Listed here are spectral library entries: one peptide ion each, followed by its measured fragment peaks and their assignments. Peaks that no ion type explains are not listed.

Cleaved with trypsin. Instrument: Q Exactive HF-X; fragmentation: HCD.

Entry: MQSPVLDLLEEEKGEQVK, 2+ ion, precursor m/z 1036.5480
BEGIN PEAKS
{104.055, 33} Imm-M
{129.104, 11} y1-H2O
{147.115, 16} y1
{169.136, 12} internal PV-CO
{197.131, 15} internal PV
{216.101, 12} internal QS
{243.083, 19} b2-NH3
{246.185, 16} y2
{260.110, 86} b2
{266.154, 7} internal SPV-H2O
{284.165, 25} internal SPV
{310.216, 10} internal PVL
{330.116, 8} b3-NH3
{347.143, 64} b3
{356.234, 7} y3-H2O
{374.245, 14} y3
{397.251, 11} internal SPVL
{425.246, 32} internal PVLD
{503.289, 7} y4
{538.334, 9} internal PVLDL
{543.267, 20} b5
{560.313, 38} y5
{638.346, 9} b6-H2O
{656.353, 16} b6
{688.411, 24} y6
{765.420, 13} y13++
{771.381, 14} b7
{817.453, 17} y7
{854.474, 8} y15-H2O++
{863.479, 100} y15++
{884.466, 10} b8
{897.988, 14} y16-H2O++
{906.996, 77} y16++
{946.497, 27} y8
{962.518, 9} y17-NH3++
{1027.534, 13} p-H2O++
{1057.533, 8} y9-H2O
{1075.540, 50} y9
{1188.625, 44} y10
{1301.714, 33} y11
{1416.739, 44} y12
{1529.828, 31} y13
{1725.952, 22} y15
{1812.991, 17} y16
END PEAKS
Probability correct: 99%

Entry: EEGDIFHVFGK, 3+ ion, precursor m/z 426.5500
BEGIN PEAKS
{102.057, 11} a1
{110.073, 11} Imm-H
{120.083, 100} Imm-F
{129.104, 36} y1-H2O
{130.088, 5} y1-NH3
{147.115, 9} y1
{173.059, 4} internal GD
{186.126, 4} y2-H2O
{201.126, 9} internal DI-CO
{204.137, 16} y2
{229.122, 5} internal DI
{231.099, 7} a2
{237.138, 5} internal HV
{241.085, 29} b2-H2O
{285.137, 8} internal FH
{286.143, 16} internal GDI
{294.173, 13} y5++
{351.208, 22} y3
{367.708, 23} y6++
{384.208, 9} internal FHV
{413.136, 4} b4-H2O
{424.252, 14} y7++
{450.278, 17} y4
{481.765, 6} y8++
{510.276, 24} y9++
{565.794, 5} y10-H2O++
{587.338, 22} y5
{734.409, 22} y6
END PEAKS
Probability correct: 99%

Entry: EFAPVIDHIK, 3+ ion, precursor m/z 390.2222
BEGIN PEAKS
{102.057, 8} a1
{110.073, 10} Imm-H
{120.083, 83} Imm-F
{129.104, 23} y1-H2O
{130.088, 19} y1-NH3
{141.104, 22} internal AP-CO
{147.115, 33} y1
{169.100, 20} internal AP
{169.136, 96} internal PV-CO
{197.131, 41} internal PV
{223.158, 5} internal HI-CO
{249.127, 25} a2
{251.153, 12} internal HI
{253.097, 15} internal DH
{259.112, 23} b2-H2O
{260.200, 17} y2
{268.171, 6} internal APV
{274.504, 25} y7+++
{277.122, 6} b2
{313.190, 6} y5++
{330.151, 8} b3-H2O
{362.726, 7} y6++
{366.182, 35} internal IDH
{397.262, 27} y3
{402.251, 10} y7-H2O++
{411.253, 100} y7++
{425.248, 8} internal PVID
{446.771, 9} y8++
{479.268, 13} internal IDHI
{512.291, 28} y4
{562.306, 20} internal PVIDH
{607.365, 11} y5-H2O
{625.376, 89} y5
{675.392, 6} internal PVIDHI
{724.445, 53} y6
{821.502, 8} y7
END PEAKS
Probability correct: 99%

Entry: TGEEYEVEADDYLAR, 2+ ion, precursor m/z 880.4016
BEGIN PEAKS
{102.057, 13} Imm-E
{136.078, 50} Imm-Y
{159.079, 31} b2
{169.063, 9} internal GE-H2O
{175.121, 13} y1
{187.074, 13} internal GE
{246.160, 11} y2
{259.096, 19} internal EE
{288.123, 43} b3
{293.118, 14} internal EY
{316.118, 15} internal GEE
{399.155, 15} b4-H2O
{404.152, 10} internal EEY-H2O
{417.168, 43} b4
{422.163, 11} internal EEY
{522.312, 26} y4
{580.229, 19} b5
{637.340, 18} y5
{709.282, 22} b6
{752.369, 29} y6
{823.405, 53} y7
{952.451, 100} y8
{1051.520, 83} y9
{1162.560, 8} y10-H2O
{1180.563, 69} y10
{1343.629, 47} y11
{1472.666, 11} y12
END PEAKS
Probability correct: 99%

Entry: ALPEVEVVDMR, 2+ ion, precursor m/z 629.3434
BEGIN PEAKS
{102.057, 7} Imm-E
{157.136, 61} a2
{175.121, 28} y1
{185.131, 32} b2
{306.163, 100} y2
{326.175, 32} internal PEV
{421.192, 10} y3
{455.219, 20} internal PEVE
{520.260, 20} y4
{537.275, 86} y9++
{554.289, 11} internal PEVEV
{619.332, 26} y5
{748.376, 46} y6
{847.445, 66} y7
{976.490, 23} y8
{1073.545, 38} y9
END PEAKS
Probability correct: 90%

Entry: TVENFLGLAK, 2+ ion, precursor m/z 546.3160
BEGIN PEAKS
{102.057, 2} Imm-E
{120.082, 3} Imm-F
{129.104, 6} y1-H2O
{130.088, 2} y1-NH3
{147.115, 4} y1
{173.131, 100} a2
{183.115, 2} b2-H2O
{200.142, 1} y2-H2O
{201.126, 26} b2
{218.153, 6} y2
{226.085, 1} internal EN-H2O
{229.122, 2} internal VE
{244.096, 3} internal EN
{261.163, 1} internal FL
{330.172, 2} b3
{331.238, 3} y3
{373.156, 3} internal ENF-H2O
{375.208, 1} internal NFL
{388.261, 15} y4
{391.166, 3} internal ENF
{432.230, 1} internal NFLG
{501.347, 8} y5
{648.417, 6} y6
{762.462, 11} y7
{873.495, 6} y8-H2O
{891.505, 39} y8
{990.569, 1} y9
END PEAKS
Probability correct: 99%